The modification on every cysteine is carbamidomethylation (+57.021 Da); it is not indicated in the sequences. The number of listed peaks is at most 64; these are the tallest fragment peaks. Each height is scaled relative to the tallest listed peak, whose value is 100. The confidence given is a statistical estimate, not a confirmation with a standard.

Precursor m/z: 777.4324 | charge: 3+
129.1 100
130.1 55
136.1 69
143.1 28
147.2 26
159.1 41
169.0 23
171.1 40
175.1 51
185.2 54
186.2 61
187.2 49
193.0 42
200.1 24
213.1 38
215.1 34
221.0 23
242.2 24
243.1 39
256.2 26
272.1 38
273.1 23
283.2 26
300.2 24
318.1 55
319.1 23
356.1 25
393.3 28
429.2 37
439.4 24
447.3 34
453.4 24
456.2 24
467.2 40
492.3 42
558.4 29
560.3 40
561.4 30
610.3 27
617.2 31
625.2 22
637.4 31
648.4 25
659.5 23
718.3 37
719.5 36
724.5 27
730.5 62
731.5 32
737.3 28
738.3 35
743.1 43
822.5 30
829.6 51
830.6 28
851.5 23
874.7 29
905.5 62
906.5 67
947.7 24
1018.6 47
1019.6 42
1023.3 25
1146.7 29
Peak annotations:
a2: 185.2
b2: 213.1
y2-H2O: 243.1
a3: 256.2
y3-H2O: 300.2
y3: 318.1
a4: 393.3
y4: 447.3
b10++: 453.4
b5: 492.3
y5: 560.3
y6: 659.5
y7: 730.5
y7 13C: 731.5
b8: 737.3
y8: 829.6
y8 13C: 830.6
b10: 905.5
b11: 1018.6
b12: 1146.7
Best match: VLAHATSGPALQQNLVAVLEGKN
Estimated confidence: secure
Close rivals: nothing close
PTMs: none; Chemical formula: C102H172N30O32; Monoisotopic mass: 2329.2754 Da; Precursor mass error: -0.0 ppm; Backbone bonds with an ion: 12 of 22; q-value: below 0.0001; Residues whose order the peaks leave open: V1-L2, A3-A5, T6-G8, P9-A10, Q13-L15, G21-N23

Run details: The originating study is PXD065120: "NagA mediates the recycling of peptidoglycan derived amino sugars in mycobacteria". The biological material was derived from Mycolicibacterium smegmatis. Recorded for this sample: material: whole cells; medium: Middlebrook 7H9; time: mid-exponential phase (OD600 0.8); genotype: nagA deletion mutant. The digestion used trypsin. The data come from Orbitrap Fusion. Fragments were measured at unit resolution, so match them within 0.5 m/z.